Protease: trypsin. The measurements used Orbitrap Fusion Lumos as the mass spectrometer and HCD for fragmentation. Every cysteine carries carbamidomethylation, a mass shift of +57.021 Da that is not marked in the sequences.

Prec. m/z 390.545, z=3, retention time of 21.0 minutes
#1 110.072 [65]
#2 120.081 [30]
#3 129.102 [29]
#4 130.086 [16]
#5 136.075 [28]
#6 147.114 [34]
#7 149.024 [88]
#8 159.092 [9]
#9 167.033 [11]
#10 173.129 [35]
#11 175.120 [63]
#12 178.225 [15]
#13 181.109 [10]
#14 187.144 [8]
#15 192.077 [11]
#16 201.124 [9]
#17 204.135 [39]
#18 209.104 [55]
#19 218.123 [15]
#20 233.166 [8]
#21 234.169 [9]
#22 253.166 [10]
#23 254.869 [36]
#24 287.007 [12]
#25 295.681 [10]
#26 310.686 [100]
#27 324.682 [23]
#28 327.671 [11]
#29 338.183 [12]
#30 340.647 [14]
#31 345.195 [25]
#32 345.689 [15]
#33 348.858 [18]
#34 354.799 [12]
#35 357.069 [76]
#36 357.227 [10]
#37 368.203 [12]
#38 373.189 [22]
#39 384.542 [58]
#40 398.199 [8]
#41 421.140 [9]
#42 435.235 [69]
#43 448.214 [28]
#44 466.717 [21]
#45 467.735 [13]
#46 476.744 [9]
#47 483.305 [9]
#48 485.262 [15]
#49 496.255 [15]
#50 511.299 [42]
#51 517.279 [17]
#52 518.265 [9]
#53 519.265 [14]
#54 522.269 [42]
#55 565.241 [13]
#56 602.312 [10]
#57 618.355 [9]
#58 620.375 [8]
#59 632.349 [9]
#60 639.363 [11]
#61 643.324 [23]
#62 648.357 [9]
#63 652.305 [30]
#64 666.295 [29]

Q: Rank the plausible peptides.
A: SIRPGHSPYR [0.99]

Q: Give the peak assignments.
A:
110.07	imm H
136.08	imm Y
173.13	a2
175.12	y1
201.12	b2
218.12	y3(2+)
324.68	b6(2+)
338.18	y2
357.23	b3
368.20	b7(2+)
384.54	prec-H2O(3+)
398.20	y7-H2O(2+)
435.24	y3
476.74	y8-NH3(2+)
483.31	a5
485.26	y8(2+)
511.30	b5
522.27	y4
648.36	b6

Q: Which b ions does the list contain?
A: b2, b3, b5, b6 and b7.

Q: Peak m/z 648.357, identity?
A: The ion at m/z 648.357 is b6, corresponding to the first 6 residues (SIRPGH), charge 1+.

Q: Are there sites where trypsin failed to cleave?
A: No missed sites.